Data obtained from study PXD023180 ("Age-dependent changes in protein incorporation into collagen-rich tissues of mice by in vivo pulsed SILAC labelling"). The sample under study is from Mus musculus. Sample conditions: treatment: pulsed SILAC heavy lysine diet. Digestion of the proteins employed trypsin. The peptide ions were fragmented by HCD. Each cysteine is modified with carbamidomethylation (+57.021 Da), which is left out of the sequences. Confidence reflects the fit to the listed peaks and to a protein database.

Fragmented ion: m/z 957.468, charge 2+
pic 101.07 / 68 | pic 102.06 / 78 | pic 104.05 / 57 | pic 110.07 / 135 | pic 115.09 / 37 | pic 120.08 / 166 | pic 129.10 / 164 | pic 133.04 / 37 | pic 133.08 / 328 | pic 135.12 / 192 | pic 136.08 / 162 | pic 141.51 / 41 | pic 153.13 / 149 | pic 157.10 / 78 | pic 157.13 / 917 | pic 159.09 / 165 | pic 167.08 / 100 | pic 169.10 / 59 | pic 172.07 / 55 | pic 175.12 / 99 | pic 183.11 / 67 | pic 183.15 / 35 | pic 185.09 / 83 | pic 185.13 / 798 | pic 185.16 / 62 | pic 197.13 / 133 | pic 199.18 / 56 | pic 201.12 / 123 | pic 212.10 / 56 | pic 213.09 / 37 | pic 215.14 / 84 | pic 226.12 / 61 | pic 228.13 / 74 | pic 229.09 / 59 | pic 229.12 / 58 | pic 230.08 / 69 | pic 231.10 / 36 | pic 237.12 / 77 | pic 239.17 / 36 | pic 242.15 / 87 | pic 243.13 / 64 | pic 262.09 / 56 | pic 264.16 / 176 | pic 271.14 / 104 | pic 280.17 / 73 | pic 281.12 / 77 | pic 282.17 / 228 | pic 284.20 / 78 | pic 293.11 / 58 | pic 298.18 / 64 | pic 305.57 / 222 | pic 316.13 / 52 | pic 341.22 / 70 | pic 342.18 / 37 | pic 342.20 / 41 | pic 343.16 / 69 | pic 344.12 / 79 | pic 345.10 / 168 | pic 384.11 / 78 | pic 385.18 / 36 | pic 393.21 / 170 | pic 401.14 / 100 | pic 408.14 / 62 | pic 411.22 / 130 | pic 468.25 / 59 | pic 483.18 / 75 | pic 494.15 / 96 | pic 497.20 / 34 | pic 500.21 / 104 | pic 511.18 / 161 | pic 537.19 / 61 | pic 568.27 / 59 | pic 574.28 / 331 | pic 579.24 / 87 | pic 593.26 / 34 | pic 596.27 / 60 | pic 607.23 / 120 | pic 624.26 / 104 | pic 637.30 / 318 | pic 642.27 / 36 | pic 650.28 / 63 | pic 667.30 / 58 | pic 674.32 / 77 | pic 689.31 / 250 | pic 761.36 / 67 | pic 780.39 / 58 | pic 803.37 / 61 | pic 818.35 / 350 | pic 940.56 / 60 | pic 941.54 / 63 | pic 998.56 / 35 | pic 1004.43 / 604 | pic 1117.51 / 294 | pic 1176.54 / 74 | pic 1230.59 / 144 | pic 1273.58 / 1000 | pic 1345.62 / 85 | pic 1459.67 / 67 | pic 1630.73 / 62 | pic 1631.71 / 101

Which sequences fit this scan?
AIVGNNDLLWEDYEEK(+6.02)
Est. probability: 99%

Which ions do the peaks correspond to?
157.13 a2 | 185.13 b2 | 1004.43 y7 | 818.35 y6 | 574.28 y4 | 1117.51 y8 | 689.31 y5 | 282.17 y2 | 135.12 y1-H2O | 264.16 y2-H2O | 393.21 y3-H2O | 159.09 imm W | 129.10 int. VG-CO | 136.08 imm Y | 153.13 y1 | 1230.59 y9 | 411.22 y3 | 201.12 int. DL-CO | 271.14 int. VGN | 401.14 int. GNND | 1345.62 y10 | 344.12 int. NND | 284.20 b3 | 102.06 imm E | 157.10 int. VG | 341.22 b4 | 343.16 int. NDL | 230.08 int. ND | 1459.67 y11 | 1630.73 y13 | 408.14 int. EDY | 537.19 int. EDYE | 229.09 int. NN | 229.12 int. DL | 780.39 b8-NH3 | 667.30 b7-NH3 | 293.11 int. YE | 172.07 int. GN | 316.13 int. WE | 342.20 int. DLL | 385.18 int. VGNN

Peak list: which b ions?
b2, b3 and b4.

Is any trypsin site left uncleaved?
Zero.